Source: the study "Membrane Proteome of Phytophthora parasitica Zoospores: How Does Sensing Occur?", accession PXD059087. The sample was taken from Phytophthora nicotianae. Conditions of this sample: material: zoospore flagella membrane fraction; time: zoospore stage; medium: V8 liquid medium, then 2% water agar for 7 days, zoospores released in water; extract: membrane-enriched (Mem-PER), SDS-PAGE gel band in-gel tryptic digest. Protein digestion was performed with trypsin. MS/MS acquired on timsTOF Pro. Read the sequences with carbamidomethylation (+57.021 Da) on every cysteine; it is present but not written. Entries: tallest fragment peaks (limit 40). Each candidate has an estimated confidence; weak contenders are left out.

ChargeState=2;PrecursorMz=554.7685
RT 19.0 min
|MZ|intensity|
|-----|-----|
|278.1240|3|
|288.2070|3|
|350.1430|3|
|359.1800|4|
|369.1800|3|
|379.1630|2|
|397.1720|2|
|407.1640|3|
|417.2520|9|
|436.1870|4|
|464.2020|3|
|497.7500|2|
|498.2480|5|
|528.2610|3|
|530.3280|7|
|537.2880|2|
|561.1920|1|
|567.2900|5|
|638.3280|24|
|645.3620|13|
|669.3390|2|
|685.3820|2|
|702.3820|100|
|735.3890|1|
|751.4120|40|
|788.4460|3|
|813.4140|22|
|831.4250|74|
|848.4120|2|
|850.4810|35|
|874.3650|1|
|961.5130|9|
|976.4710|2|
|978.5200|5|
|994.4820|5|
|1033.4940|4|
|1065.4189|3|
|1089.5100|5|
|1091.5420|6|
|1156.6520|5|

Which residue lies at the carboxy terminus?
Residue: arginine (R).

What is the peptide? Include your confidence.
GGYEGDIELR [0.99]

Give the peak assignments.
288.2070: y2
417.2520: y3
530.3280: y4
645.3620: y5
702.3820: y6
831.4250: y7
994.4820: y8
497.7500: y8 2+
407.1640: b4
813.4140: y7-H2O
976.4710: y8-H2O
1033.4940: y9-H2O
561.1920: b6-H2O
379.1630: a4

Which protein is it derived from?
Uncharacterized protein (L916_01296, W2JRZ4), residues 500 to 509 (shared; other genes: 3).